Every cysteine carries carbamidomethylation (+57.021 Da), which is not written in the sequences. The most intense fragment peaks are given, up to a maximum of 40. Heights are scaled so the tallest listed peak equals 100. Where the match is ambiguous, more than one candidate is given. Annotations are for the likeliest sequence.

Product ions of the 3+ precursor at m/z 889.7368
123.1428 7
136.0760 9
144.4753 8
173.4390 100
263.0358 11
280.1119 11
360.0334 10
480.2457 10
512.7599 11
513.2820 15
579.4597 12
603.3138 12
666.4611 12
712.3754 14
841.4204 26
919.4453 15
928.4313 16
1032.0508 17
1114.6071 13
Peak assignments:
ion	m/z
y8	928.4313
b4	513.2820
b6	712.3754
b7	841.4204
b9-17^2+	512.7599
Imm-Y	136.0760
Potential peptides: {"HYVLAQEISNYNFCPLCHSSVE": 0.60, "anything else": 0.40}

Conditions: The sample was prepared from Mus musculus. Sample details: material: testis lysate; treatment: SLX/SLXL1 antibody immunoprecipitation. Digestion of the proteins employed trypsin. The fragments were produced by HCD.